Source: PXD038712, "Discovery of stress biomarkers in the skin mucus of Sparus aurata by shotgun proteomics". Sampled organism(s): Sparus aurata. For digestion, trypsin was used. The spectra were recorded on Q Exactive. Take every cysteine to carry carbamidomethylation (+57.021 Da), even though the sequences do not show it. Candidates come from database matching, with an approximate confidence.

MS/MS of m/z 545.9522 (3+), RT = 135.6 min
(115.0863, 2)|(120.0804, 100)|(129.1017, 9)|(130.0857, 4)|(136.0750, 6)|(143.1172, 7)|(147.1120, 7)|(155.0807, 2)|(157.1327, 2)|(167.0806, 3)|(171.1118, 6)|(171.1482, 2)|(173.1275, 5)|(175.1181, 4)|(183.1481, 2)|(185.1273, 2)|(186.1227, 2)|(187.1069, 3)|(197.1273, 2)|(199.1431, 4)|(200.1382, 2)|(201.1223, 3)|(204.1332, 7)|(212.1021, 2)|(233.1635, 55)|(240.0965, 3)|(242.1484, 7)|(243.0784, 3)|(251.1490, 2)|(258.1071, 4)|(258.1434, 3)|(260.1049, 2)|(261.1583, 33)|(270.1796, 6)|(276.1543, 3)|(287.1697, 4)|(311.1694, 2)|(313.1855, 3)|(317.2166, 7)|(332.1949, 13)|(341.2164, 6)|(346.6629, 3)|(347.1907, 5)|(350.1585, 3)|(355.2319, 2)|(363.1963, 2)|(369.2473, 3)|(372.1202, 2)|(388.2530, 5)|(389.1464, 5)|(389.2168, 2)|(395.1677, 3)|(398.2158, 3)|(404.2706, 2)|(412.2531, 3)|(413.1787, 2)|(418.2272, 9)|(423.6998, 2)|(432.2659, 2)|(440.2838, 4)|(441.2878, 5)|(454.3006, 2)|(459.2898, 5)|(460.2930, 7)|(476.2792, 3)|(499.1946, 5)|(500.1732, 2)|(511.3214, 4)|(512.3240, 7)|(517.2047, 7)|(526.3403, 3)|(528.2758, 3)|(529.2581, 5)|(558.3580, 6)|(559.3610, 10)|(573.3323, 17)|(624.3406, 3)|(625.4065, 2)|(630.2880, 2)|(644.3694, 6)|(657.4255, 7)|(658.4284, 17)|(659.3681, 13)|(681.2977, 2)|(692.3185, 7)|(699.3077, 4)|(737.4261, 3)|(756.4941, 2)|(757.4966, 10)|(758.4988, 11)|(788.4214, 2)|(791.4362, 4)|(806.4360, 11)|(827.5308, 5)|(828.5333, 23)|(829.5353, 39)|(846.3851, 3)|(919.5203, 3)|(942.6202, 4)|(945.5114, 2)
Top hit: QMEQISLFLQAAEK [very strong]
Mods: none; Calculated mass: 1634.8338 Da; Intensity explained: 31%; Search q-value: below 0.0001; Neutral mass: 1634.835 Da; Stretches of unproven order: Q1-M2, L9-Q10
Annotation: 120.0804 [immonium F], 129.1017 [y1-H2O], 130.0857 [y1-NH3], 147.1120 [y1], 243.0784 [b2-NH3], 258.1434 [y2-H2O], 260.1049 [b2], 276.1543 [y2], 313.1855 [int. LQA], 347.1907 [y3], 372.1202 [b3-NH3], 389.1464 [b3], 389.2168 [int. FLQ], 418.2272 [y4], 499.1946 [b4-H2O], 500.1732 [b4-NH3], 517.2047 [b4], 528.2758 [y5-H2O], 529.2581 [y5-NH3], 630.2880 [b5], 659.3681 [y6], 699.3077 [b6-H2O], 788.4214 [y7-H2O], 806.4360 [y7], 919.5203 [y8]